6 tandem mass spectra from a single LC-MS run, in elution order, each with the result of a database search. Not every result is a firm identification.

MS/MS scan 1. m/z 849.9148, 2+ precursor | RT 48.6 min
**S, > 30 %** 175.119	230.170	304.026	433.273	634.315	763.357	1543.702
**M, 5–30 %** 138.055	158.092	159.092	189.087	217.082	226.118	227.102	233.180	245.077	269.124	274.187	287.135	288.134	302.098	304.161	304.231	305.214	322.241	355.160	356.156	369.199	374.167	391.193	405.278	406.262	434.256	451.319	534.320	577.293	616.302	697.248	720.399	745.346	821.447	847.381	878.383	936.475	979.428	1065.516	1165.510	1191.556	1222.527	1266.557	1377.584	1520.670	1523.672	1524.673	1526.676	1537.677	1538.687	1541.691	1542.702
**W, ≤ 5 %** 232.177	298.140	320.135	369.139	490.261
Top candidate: [TMTpro]-QTWTDEGSVSER (very strong, 99%)
Precursor error: -1.8 ppm | Neutral mass: 1697.815 Da
Labelled peaks: y1-NH3 (158.092), immonium W (159.092), y1 (175.119), internal TD-CO (189.087), internal TD (217.082), internal DE (245.077), y2-NH3 (287.135), internal TW (288.134), internal DEG (302.098), y2 (304.161), whole tag (305.214), y3-NH3 (374.167), y3 (391.193), a1 (405.278), b1 (433.273), y4 (490.261), b2 (534.320), y5 (577.293), y6-H2O (616.302), y6 (634.315), b3 (720.399), y7-H2O (745.346), y7 (763.357), b4 (821.447), y8 (878.383), b5 (936.475), y9 (979.428), b6 (1065.516), y10 (1165.510), b8-H2O (1191.556), y11 (1266.557)

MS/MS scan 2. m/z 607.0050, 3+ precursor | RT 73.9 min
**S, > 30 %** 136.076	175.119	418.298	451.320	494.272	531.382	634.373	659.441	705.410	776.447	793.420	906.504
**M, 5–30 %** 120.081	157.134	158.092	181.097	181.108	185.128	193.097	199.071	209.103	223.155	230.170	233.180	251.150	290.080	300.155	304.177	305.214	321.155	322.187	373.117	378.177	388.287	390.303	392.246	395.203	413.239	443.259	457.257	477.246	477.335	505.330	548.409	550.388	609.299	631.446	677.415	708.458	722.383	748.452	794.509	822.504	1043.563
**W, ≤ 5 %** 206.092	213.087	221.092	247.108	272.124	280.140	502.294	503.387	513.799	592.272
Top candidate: [TMTpro]-SLEAAHLAIDVGYR (very strong, 99%)
Precursor error: -1.6 ppm | Neutral mass: 1817.993 Da
Labelled peaks: immonium Y (136.076), internal LA-CO (157.134), y1-NH3 (158.092), y1 (175.119), internal AH-CO (181.108), internal LA (185.128), internal GY-CO (193.097), internal AH (209.103), internal GY (221.092), internal HL-CO (223.155), internal HL (251.150), internal EAA (272.124), internal AAH (280.140), internal AID (300.155), whole tag (305.214), y2-NH3 (321.155), internal AHL (322.187), y3-NH3 (378.177), b1 (392.246), y3 (395.203), internal LAID (413.239), b6^2+ (457.257), y4-NH3 (477.246), a2 (477.335), y4 (494.272), b2 (505.330), b7^2+ (513.799), y5-NH3 (592.272), y5 (609.299), b3 (634.373), a4 (677.415), b4 (705.410), y6 (722.383), a5 (748.452), b5 (776.447), y7 (793.420), y8 (906.504), y9 (1043.563)

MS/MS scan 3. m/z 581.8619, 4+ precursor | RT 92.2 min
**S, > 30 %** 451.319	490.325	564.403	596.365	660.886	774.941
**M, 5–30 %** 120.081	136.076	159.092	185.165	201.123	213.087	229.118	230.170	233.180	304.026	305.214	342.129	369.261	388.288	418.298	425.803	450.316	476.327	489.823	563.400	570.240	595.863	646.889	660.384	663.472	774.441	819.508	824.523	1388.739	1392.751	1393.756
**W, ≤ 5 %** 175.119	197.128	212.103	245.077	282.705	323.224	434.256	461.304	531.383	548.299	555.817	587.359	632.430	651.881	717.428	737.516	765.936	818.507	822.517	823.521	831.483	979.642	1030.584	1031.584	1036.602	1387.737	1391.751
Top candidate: [TMTpro]-K[TMTpro]LEPDELDLVLK[TMTpro] (very strong, 99%)
Precursor error: +0.0 ppm | Neutral mass: 2323.418 Da
Labelled peaks: internal LD-CO (201.123), internal PD (213.087), internal LD (229.118), internal DE (245.077), y2^2+ (282.705), whole tag (305.214), internal EPD (342.129), b1^2+ (369.261), b2^2+ (425.803), y1 (451.319), b3^2+ (490.325), y2 (564.403), internal PDELD (570.240), b5-H2O^2+ (587.359), b5^2+ (596.365), b6-H2O^2+ (651.881), b6^2+ (660.886), y3 (663.472), b7^2+ (717.428), b1 (737.516), b8-H2O^2+ (765.936), b8^2+ (774.941), b9^2+ (831.483), b3 (979.642)

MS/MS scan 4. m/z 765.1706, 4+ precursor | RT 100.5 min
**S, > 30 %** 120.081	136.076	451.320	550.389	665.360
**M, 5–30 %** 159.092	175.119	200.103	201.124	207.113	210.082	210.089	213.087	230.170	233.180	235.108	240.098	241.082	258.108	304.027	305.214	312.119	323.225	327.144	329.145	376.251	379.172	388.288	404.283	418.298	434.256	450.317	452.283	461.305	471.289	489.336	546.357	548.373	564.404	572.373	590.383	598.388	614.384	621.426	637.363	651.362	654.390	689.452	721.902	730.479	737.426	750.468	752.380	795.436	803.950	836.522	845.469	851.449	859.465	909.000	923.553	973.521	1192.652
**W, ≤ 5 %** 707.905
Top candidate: [TMTpro]-AITVFSPDGHLFQVEYAQEAVK[TMTpro] (very strong, 99%)
Precursor error: +2.1 ppm | Neutral mass: 3056.653 Da
Labelled peaks: immonium F (120.081), immonium Y (136.076), internal AQ (200.103), internal TV (201.124), internal FS-CO (207.113), internal PD (213.087), internal FS (235.108), internal QE-H2O (240.098), internal QE (258.108), whole tag (305.214), internal AQE (329.145), b1 (376.251), y1 (451.320), b2 (489.336), y2 (550.389), b3-H2O (572.373), b3 (590.383), y3 (621.426), b10^2+ (665.360), b4 (689.452), b11^2+ (721.902), y4 (750.468), b12^2+ (795.436), b5 (836.522), b13^2+ (859.465), b14^2+ (909.000), b6 (923.553), b15^2+ (973.521), b9 (1192.652)

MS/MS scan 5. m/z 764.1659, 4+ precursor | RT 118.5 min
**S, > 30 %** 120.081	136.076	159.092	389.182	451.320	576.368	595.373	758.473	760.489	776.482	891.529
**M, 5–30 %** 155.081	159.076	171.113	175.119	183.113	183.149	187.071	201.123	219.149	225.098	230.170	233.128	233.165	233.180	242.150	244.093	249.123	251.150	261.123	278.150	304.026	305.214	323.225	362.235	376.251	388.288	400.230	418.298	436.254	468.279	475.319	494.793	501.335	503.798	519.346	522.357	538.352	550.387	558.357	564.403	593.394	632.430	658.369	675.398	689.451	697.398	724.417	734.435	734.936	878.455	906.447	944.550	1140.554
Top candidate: [TMTpro]-GLTLSWIGDGNNILHSIMM[Oxidation]SAAK[TMTpro] (weak, 55%); else [TMTpro]-GLTLSWIGDGNNILHSIM[Oxidation]MSAAK[TMTpro] (very weak, 35%)
Neutral mass: 3052.634 Da
Labelled peaks for the leading candidate: immonium W (159.092), whole tag (305.214), b1 (362.235), y1 (451.320), b2 (475.319), y2 (522.357), b3-H2O (558.357), b3 (576.368), y3 (593.394), b4 (689.451), b5-H2O (758.473), b5 (776.482), b6-H2O (944.550)

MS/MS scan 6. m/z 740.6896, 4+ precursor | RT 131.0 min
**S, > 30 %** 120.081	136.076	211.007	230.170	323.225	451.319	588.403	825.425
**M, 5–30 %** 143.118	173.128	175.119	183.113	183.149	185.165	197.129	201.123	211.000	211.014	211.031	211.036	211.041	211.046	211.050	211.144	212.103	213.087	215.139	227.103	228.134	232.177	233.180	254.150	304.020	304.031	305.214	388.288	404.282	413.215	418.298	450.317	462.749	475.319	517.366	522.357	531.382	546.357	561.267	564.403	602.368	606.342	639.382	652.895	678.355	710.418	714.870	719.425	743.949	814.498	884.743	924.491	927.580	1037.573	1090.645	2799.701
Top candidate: [TMTpro]-IVAPELYIAVGISGAIQHLAGMK[TMTpro] (strong, 90%)
Precursor error: +2.3 ppm | Neutral mass: 2958.729 Da
Labelled peaks: immonium Y (136.076), internal AVG (228.134), whole tag (305.214), b1 (418.298), y1 (451.319), b2 (517.366), b3 (588.403), y3 (639.382), y4 (710.418), b5 (814.498), b6 (927.580), b7 (1090.645)

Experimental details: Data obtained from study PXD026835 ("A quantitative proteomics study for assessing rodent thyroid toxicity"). The biological material was derived from Rattus norvegicus. The sample: strain: Wistar (RjHan:WI), male; material: liver; fraction: 2. Peptides were produced with trypsin as the protease. The measurements used Q Exactive HF as the mass spectrometer and HCD for fragmentation.